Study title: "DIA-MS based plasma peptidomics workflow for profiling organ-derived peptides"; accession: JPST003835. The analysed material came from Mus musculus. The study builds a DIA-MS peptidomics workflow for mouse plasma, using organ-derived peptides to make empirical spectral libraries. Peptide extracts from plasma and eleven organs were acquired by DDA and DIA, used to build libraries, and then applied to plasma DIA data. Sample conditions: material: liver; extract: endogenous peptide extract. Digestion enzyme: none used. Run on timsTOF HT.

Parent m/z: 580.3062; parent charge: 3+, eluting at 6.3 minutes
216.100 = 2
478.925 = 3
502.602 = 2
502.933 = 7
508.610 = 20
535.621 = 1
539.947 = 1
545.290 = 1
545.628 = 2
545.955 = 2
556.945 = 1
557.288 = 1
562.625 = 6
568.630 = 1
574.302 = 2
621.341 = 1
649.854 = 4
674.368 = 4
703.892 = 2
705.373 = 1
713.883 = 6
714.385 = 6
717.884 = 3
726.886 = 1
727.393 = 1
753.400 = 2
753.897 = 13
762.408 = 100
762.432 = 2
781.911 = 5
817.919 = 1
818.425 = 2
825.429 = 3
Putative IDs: {"SQPQGHRLLRSTSNSA": 0.90}
Formula: C70H119N27O25
Calculated mass: 1737.8870 Da
Bonds covered: 6 of 15
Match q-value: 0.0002
Protein: Pleckstrin homology-like domain family A member 1 (Phlda1, Q62392)
Precursor neutral mass: 1737.897 Da
Ions assigned: 216.100 (b2), 508.610 (y14 3+), 574.302 (parent-H2O 3+), 621.341 (y11 2+), 649.854 (y12 2+), 705.373 (y13-NH3 2+), 713.883 (y13 2+), 714.385 (y13 2+ isotope), 753.400 (y14-H2O 2+), 753.897 (y14-NH3 2+), 762.408 (y14 2+), 781.911 (b14 2+), 817.919 (y15-NH3 2+), 818.425 (y15-NH3 2+ isotope), 825.429 (b15 2+)